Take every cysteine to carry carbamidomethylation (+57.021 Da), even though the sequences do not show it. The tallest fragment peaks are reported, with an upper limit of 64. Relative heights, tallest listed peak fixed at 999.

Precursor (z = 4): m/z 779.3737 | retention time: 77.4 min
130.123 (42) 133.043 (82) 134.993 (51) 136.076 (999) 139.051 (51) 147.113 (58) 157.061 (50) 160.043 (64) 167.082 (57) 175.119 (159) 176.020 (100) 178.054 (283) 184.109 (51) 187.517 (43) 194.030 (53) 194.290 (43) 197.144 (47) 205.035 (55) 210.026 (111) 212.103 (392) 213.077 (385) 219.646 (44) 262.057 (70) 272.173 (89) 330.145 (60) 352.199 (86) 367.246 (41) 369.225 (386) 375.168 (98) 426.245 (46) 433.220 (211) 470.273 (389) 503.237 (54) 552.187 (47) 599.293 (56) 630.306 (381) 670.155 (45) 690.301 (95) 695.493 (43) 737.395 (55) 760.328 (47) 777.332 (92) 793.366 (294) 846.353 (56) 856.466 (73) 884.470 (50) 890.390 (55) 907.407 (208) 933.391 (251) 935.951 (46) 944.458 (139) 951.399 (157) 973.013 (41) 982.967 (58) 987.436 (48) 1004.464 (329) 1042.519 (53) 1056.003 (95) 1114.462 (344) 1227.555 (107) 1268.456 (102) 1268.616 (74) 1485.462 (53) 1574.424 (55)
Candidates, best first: {"RFEPCSSSYLPLRPSEGFPNYCTPPR": 0.99}
Molecular formula: C138H204N38O41S2 | Mass error: +5.4 ppm | Intensity explained: 68% | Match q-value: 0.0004 | Source protein: Keratinocyte proline-rich protein (KPRP, Q5T749) | Order not fixed by the main ion series: R1-E3, P4-C5, P11-F18
Explained peaks:
130.123 (42) [?] 133.043 (82) [imm(C(cam))] 134.993 (51) [?] 136.076 (999) [imm(Y)] 139.051 (51) [?] 147.113 (58) [?] 157.061 (50) [?] 160.043 (64) [?] 167.082 (57) [?] 175.119 (159) [y1] 176.020 (100) [?] 178.054 (283) [?] 184.109 (51) [internal PN-CO] 187.517 (43) [?] 194.030 (53) [?] 194.290 (43) [?] 197.144 (47) [?] 205.035 (55) [?] 210.026 (111) [?] 212.103 (392) [internal PN] 213.077 (385) [?] 219.646 (44) [?] 262.057 (70) [?] 272.173 (89) [y2] 330.145 (60) [?] 352.199 (86) [y3-NH3] 367.246 (41) [internal PLR] 369.225 (386) [y3] 375.168 (98) [internal PNY] 426.245 (46) [?] 433.220 (211) [b3] 470.273 (389) [y4] 503.237 (54) [?] 552.187 (47) [?] 599.293 (56) [?] 630.306 (381) [y5] 670.155 (45) [?] 690.301 (95) [b5] 695.493 (43) [?] 737.395 (55) [?] 760.328 (47) [?] 777.332 (92) [b6] 793.366 (294) [y6] 846.353 (56) [b7-H2O] 856.466 (73) [?] 884.470 (50) [?] 890.390 (55) [y7-NH3] 907.407 (208) [y7] 933.391 (251) [b8-H2O] 935.951 (46) [y16-NH3 2+] 944.458 (139) [y16 2+] 951.399 (157) [b8] 973.013 (41) [?] 982.967 (58) [?] 987.436 (48) [y8-NH3] 1004.464 (329) [y8] 1042.519 (53) [?] 1056.003 (95) [b18 2+] 1114.462 (344) [b9] 1227.555 (107) [b10] 1268.456 (102) [?] 1268.616 (74) [?] 1485.462 (53) [?] 1574.424 (55) [?]

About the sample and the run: Organism: Homo sapiens. Conditions of this sample: treatment: no cross-linker; extract: anti-CCT antibody immunoprecipitation. Proteolysis: trypsin. Spectra were recorded on Q Exactive HF using HCD fragmentation.